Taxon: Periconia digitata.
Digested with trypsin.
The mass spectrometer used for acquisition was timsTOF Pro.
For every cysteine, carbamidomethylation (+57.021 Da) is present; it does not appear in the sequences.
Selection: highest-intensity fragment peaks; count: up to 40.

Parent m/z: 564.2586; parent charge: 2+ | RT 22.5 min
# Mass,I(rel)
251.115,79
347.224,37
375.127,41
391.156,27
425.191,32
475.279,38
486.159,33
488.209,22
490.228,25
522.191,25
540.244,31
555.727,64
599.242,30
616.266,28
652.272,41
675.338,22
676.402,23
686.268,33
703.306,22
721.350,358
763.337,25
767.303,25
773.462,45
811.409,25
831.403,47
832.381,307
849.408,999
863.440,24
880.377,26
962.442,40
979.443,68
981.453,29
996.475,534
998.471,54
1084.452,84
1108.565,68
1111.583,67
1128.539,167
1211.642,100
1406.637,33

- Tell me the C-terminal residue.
  Lysine, K.

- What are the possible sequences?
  {"MFQDMQISK": "99%"}

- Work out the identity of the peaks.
  347.224 -> y_3, 391.156 -> FQD internal, 475.279 -> y_4, 490.228 -> y_8-17(2+), 721.350 -> y_6, 831.403 -> y_7-18, 832.381 -> y_7-17, 849.408 -> y_7, 979.443 -> y_8-17, 996.475 -> y_8

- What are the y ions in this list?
  y3, y4, y6, y7 and y8.

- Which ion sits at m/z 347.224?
  The peak at m/z 347.224 comes from y_3, that is, the last 3 residues (ISK), charge 1+.

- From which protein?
  Cullin-1 (PDIGIT_LOCUS340, A0A9W4XP14), residues 497 to 505.